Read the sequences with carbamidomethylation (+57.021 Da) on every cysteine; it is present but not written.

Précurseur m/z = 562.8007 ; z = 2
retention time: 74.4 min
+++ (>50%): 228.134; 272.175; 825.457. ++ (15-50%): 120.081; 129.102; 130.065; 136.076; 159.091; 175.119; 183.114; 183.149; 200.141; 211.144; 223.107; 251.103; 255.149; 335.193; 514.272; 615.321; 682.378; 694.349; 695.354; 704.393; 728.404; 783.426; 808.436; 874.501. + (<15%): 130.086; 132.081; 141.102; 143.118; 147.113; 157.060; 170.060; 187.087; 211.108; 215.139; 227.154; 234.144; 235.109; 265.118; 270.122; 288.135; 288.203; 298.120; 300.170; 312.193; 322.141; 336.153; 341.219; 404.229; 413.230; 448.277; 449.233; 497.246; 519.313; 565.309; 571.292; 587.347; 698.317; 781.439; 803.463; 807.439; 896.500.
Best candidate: SYAVSLSQ[Deamidated]LR
Confidence: 65%
Alternative assignments: something else [35%]
Interpreted peaks: Y immonium (136.076) | y1 (175.119) | a2 (223.107) | b2 (251.103) | y2 (288.203) | b3 (322.141) | y6 (704.393) | y7 (803.463) | y8 (874.501)

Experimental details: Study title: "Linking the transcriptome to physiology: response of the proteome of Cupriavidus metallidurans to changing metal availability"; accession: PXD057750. The biological source of the sample is Cupriavidus metallidurans CH34. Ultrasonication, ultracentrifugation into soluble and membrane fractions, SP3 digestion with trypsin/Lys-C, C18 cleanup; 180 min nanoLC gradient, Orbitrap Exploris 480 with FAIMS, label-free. Recorded for this sample: medium: Tris-buffered mineral salt medium with sodium gluconate. Peptides were generated by digestion with trypsin. Instrument = Orbitrap Exploris 480; fragmentation = HCD.